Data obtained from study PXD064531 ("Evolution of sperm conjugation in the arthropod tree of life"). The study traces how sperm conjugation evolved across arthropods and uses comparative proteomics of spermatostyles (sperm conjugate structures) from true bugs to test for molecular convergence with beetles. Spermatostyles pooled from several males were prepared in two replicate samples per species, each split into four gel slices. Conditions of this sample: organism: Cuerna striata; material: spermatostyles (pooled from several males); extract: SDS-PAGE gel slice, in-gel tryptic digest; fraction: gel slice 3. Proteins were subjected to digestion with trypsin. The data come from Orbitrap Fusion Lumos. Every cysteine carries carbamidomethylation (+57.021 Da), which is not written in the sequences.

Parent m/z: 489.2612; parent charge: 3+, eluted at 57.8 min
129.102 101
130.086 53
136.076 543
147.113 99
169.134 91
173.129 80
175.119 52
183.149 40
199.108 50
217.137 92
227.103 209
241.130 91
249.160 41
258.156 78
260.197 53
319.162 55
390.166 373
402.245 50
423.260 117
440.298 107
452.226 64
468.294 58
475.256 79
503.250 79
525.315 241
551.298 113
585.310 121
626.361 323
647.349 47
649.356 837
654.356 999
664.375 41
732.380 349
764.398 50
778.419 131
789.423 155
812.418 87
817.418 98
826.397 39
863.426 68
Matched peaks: 654.356 (b6); 649.356 (y5); 136.076 (immonium Y); 390.166 (internal-EYP); 626.361 (a6); 525.315 (b5); 227.103 (internal-PE); 789.423 (a7); 423.260 (y3); 440.298 (a4); 129.102 (y1-H2O); 147.113 (y1); 817.418 (b7); 241.130 (b2-NH3); 812.418 (y6); 503.250 (internal-PEYI); 258.156 (b2); 468.294 (b4); 260.197 (y2); 130.086 (y1-NH3); 199.108 (internal-PE-CO)
Proposed peptides:
  TRPLGEYPEYIK [very high, 99%]
Modified residues: none
Molecular formula: C68H104N16O20
Calculated monoisotopic mass: 1464.7613 Da
Precursor mass error: +0.3 ppm
Share of listed intensity explained: 75%
Backbone bonds with an ion: 8 of 11
Measured neutral mass: 1464.762 Da
Termini: one end was not made by the enzyme
Stretches of unproven order: T1-R2, P3-L4, P8-E9